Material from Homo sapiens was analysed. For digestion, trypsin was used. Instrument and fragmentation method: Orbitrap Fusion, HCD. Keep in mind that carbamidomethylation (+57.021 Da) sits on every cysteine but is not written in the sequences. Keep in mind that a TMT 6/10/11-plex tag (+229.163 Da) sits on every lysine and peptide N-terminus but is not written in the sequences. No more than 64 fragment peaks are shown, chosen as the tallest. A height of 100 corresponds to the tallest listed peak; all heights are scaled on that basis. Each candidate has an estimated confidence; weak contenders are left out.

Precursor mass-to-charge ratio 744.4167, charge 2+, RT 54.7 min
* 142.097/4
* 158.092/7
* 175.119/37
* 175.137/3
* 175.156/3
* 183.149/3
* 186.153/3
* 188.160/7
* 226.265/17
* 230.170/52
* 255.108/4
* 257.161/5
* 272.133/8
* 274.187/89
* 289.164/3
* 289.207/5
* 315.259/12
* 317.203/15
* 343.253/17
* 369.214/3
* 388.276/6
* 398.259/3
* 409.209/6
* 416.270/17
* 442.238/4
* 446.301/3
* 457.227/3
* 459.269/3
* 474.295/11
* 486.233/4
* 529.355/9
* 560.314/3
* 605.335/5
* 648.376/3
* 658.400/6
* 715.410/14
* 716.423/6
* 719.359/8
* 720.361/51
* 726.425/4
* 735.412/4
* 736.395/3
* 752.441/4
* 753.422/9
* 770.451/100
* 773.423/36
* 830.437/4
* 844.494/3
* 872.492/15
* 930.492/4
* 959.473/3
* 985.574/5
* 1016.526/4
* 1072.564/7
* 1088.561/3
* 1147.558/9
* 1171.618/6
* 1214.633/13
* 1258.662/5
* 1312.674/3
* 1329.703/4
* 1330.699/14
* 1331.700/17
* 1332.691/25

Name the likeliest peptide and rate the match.
SVIEDVINDVR
Est. probability: 99%
Other candidates: none close

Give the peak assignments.
  158.09 y1-NH3
  175.12 y1
  230.17 tag ion
  257.16 y2-NH3
  274.19 y2
  289.21 a1
  317.20 b1
  388.28 a2
  398.26 b2-H2O
  416.27 b2
  457.23 int VIED
  486.23 y4-NH3
  529.36 b3
  658.40 b4
  715.41 y6
  735.41 p-H2O++
  773.42 b5
  830.44 y7
  844.49 a6
  872.49 b6
  959.47 y8
  985.57 b7
  1072.56 y9
  1171.62 y10
  1214.63 b9

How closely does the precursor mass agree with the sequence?
Theoretical m/z 744.4170; mass error -0.4 ppm.